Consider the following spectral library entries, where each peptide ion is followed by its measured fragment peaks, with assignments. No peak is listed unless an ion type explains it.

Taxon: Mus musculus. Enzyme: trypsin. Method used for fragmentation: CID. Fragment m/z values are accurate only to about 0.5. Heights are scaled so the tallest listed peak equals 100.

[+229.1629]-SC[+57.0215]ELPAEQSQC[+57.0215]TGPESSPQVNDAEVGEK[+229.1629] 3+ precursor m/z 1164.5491
[562.29, 70] y3
[563.28, 17] y3 isotope
[606.13, 20] b3
[661.27, 28] y4
[662.15, 14] y4 isotope
[707.76, 64] y11++
[719.28, 100] b4
[720.32, 35] b4 isotope
[861.30, 18] y6
[887.37, 21] b6
[908.04, 52] y15++
[976.43, 19] y7
[987.33, 60] y17++ or b16-H2O++
[996.31, 16] b16++
[1016.37, 24] b7
[1067.19, 32] y18++
[1090.39, 51] y8
[1144.55, 29] b8
[1145.52, 21] b8 isotope
[1189.47, 16] y9
[1201.67, 29] b20++
[1239.07, 28] y21++
[1303.31, 15] y22++
[1359.60, 28] b10
[1414.64, 61] y11
[1501.60, 19] b11-H2O or y12
[1519.55, 22] b11
[1520.56, 17] b11 isotope
[1620.56, 26] b12
[1677.61, 24] b13
Certainty: secure

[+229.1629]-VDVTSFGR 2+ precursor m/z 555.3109
[175.08, 6] y1
[215.07, 9] y2-NH3
[301.25, 9] a1
[329.29, 15] b1
[362.17, 9] y3-NH3
[444.19, 92] b2
[445.30, 5] b2 isotope
[449.21, 6] y4-NH3
[466.19, 6] y4
[525.15, 6] b3-H2O
[543.23, 15] b3
[546.43, 73] p-H2O++
[549.15, 7] y5-H2O
[567.10, 12] y5
[644.27, 11] b4
[666.26, 100] y6
[667.31, 5] y6 isotope
[731.19, 13] b5
[732.03, 5] b5 isotope
[781.33, 37] y7
[860.28, 7] b6-H2O
[878.33, 18] b6
[879.17, 4] b6 isotope
[935.38, 19] b7
Certainty: secure

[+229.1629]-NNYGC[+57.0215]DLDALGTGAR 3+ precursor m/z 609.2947
[303.15, 15] y3
[404.12, 13] y4
[444.15, 6] y5-NH3
[461.15, 63] y5
[462.22, 7] y5 isotope
[533.70, 25] b7++
[556.22, 9] y6-H2O
[574.27, 50] y6
[591.06, 24] b8++
[602.99, 79] y12++
[621.09, 6] b3
[626.65, 76] b9++
[683.32, 100] b10++
[711.68, 32] b11++
[760.22, 11] y8
[762.16, 23] b12++
[826.26, 8] b14++
[953.20, 8] b6
Certainty: secure

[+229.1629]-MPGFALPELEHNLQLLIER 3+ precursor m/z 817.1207
[361.16, 19] b1
[530.20, 12] y4
[568.09, 22] y9++
[643.22, 11] y5
[662.14, 5] b4
[689.25, 14] y11++
[726.14, 10] b11++
[733.25, 32] b5
[734.18, 13] b5 isotope
[771.33, 25] y6
[783.69, 51] b12++
[802.65, 100] y13++
[840.07, 28] b13++
[846.28, 84] b6
[847.25, 30] b6 isotope
[859.23, 12] y14++
[884.32, 20] y7
[885.37, 11] y7 isotope
[904.11, 29] b14++
[960.72, 34] b15++
[998.35, 38] y8
[999.53, 30] y8 isotope
[1045.35, 73] y18++
[1072.33, 14] b8
[1073.79, 38] b17++
[1135.45, 21] y9
[1138.35, 24] b18++
[1185.42, 6] b9
[1314.47, 15] b10
[1603.64, 8] y13
[1604.70, 9] y13 isotope
Certainty: secure